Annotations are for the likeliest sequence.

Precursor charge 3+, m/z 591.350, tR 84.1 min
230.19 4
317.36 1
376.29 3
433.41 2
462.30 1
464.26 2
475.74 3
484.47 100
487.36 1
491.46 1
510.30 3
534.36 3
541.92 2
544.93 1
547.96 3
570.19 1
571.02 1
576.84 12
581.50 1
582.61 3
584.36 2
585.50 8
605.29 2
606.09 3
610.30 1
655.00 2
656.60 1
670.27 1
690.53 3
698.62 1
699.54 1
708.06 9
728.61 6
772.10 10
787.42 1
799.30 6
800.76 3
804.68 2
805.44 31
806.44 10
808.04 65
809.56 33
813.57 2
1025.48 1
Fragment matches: none made
Best hit: unassigned
Precursor neutral mass: 1771.028 Da

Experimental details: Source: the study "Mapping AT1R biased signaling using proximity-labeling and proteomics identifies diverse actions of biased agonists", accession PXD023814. Taxon: Homo sapiens. Experimental condition: material: cells (streptavidin-enriched proximity-labeled proteins); genotype: doxycycline-inducible AT1R-APEX overexpression; extract: biotin-streptavidin enrichment; method: TMT multiplexed labeling, Orbitrap. Proteins were proteolysed with trypsin. Fragmentation: CID. Fragment masses are of low resolution, good to about 0.5 m/z.